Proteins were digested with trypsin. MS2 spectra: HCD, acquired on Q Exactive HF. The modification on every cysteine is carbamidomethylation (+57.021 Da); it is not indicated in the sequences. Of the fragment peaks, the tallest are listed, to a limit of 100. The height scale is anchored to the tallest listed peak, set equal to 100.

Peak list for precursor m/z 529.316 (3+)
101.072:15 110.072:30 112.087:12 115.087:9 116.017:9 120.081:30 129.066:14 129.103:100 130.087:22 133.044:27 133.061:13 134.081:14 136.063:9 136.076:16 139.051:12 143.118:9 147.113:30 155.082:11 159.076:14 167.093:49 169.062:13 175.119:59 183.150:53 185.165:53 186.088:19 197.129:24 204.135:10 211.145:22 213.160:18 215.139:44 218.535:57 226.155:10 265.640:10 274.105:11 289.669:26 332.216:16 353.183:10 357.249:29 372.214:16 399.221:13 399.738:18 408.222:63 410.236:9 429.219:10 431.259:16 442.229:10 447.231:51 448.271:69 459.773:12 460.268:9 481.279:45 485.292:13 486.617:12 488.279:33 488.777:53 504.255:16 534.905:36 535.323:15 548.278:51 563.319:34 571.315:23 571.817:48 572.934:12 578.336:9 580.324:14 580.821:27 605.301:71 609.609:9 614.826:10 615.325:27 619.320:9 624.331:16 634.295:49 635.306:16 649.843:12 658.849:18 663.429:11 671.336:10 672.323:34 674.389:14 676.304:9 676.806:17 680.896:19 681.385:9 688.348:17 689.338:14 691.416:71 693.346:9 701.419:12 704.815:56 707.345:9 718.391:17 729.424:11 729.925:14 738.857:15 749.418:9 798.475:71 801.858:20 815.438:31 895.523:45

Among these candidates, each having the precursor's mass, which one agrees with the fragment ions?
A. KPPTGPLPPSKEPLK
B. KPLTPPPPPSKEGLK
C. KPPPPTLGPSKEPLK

Final answer: A, KPPTGPLPPSKEPLK. b and y ion matches: 14 for A, 4 for B and 9 for C.

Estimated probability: 0.99
Peak assignments:
- y_1-H2O+, 129.103
- y_7+, 798.475
- b_7+, 691.416
- y_8++, 448.271
- y_8+, 895.523
- b_5+, 481.279
- internal PPTGPL, 563.319
- y_1+, 147.113
- y_3+, 357.249
- b_6++, 289.669
- y_1-NH3+, 130.087
- y_13++, 680.896
- y_7++, 399.738
- b_7-NH3+, 674.389
- y_14++ M+1, 729.925
- y_6+, 701.419
- y_14+++, 486.617
- y_14++, 729.424
- b_2+, 226.155
- internal PPTG, 353.183
- internal PSKE, 442.229
- b_6+, 578.336